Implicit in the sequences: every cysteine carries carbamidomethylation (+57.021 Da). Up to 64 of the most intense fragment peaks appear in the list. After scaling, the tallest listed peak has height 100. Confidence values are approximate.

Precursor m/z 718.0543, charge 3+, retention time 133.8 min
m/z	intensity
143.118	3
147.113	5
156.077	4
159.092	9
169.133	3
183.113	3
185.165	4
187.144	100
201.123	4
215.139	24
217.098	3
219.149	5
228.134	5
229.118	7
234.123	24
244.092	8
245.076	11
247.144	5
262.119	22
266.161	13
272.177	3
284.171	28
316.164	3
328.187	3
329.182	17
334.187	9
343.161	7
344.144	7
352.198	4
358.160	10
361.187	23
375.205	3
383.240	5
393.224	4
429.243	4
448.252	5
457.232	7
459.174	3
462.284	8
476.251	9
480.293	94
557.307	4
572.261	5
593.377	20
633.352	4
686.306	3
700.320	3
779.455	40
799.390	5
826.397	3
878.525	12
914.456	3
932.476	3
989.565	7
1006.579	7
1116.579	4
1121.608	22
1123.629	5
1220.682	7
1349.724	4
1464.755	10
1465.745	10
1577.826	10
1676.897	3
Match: TLNFVLDEVDQVWLPVHK [0.99]
PTMs: none
Elemental formula: C101H154N24O28
Calculated monoisotopic mass: 2151.1364 Da
Precursor mass error: +2.1 ppm
Intensity explained: 89%
Cleavages seen: 16 of 17
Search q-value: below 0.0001
Measured neutral mass: 2151.141 Da
Order not shown by the fragments: T1-L2
Ions assigned: y1 147.113, immonium W 159.092, a2 187.144, int(LD-28) 201.123, b2 215.139, int(FV-28) 219.149, int(LN) 228.134, int(LD) 229.118, int(NF-28) 234.123, int(DQ) 244.092, int(DE) 245.076, int(FV) 247.144, int(NF) 262.119, y2-18 266.161, y2 284.171, int(VLD) 328.187, b3 329.182, int(PVH) 334.187, int(VDQ) 343.161, int(DEV) 344.144, int(LDE) 358.160, int(NFV) 361.187, int(LNF) 375.205, y3 383.240, a4 448.252, int(VLDE) 457.232, int(DEVD) 459.174, y4-18 462.284, b4 476.251, y4 480.293, b5-18 557.307, y5 593.377, y6 779.455, y7 878.525, b8-18 914.456, b8 932.476, y8-17 989.565, y8 1006.579, y9 1121.608, y10 1220.682, y11 1349.724, y12 1464.755, y13 1577.826, y14 1676.897

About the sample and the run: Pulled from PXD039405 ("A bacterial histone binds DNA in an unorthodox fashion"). Recorded for this sample: organism: Bdellovibrio bacteriovorus; material: cells; extract: whole cell extract; method: Q Exactive, HCD, 120 min gradient. The sample was digested using trypsin. Fragmented using HCD.